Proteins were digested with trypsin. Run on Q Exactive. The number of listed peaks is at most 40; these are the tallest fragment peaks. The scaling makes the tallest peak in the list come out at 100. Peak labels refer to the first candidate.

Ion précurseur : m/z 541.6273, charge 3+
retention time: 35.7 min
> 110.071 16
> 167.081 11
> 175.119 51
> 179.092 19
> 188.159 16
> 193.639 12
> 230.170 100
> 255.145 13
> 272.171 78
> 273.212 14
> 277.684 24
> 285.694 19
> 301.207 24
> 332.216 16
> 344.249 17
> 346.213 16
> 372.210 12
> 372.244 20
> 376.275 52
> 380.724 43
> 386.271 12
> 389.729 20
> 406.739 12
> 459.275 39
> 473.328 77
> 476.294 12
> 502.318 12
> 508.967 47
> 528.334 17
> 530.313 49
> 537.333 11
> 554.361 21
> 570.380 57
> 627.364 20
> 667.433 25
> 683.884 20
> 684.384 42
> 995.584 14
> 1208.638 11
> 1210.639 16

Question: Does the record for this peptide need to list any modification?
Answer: Yes, list a TMT 6/10/11-plex tag on the N-terminus, a TMT 6/10/11-plex tag on K7 and phosphorylation on S9.

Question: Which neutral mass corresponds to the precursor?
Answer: Applying (m/z − 1.00728) × 3 yields 1621.860 Da.

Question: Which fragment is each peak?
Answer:
175.119  y1 +R
272.171  y2 +P
301.207  b1 +[TMT6plex]-A
372.244  b2 +A
459.275  b3 +S
530.313  b4 +A
627.364  b5 +P
528.334  b7^2+ +AK[TMT6plex]
255.145  y2-NH3
995.584  y7-H3PO4
273.212  a1
344.249  a2
502.318  a4
508.967  precursor-H3PO4^3+
230.170  tag ion

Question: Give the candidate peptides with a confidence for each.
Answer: [TMT6plex]-AASAPAK[TMT6plex]ES[Phospho]PR
Match confidence: 0.99